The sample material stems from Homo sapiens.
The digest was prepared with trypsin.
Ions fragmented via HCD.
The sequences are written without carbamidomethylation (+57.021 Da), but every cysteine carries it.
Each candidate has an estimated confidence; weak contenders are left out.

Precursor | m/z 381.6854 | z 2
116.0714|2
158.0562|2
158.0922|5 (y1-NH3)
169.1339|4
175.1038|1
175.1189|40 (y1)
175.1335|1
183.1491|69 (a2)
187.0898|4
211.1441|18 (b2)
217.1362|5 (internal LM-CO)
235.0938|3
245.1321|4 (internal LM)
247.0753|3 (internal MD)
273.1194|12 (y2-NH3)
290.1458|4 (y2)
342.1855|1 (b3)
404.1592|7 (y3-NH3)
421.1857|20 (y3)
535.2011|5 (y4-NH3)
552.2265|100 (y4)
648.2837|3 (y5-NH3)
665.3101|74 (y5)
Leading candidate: PLMMDR, 0.99
PTMs: none
Formula: C31H55N9O9S2
Monoisotopic mass: 761.3564 Da
Intensity explained: 96%
Cleavages seen: 5 of 5
From protein: Ras association domain-containing protein 6 (RASSF6, Q6ZTQ3)
Position in protein: 198-203
Measured neutral mass: 761.356 Da
Residues the ladder does not order: none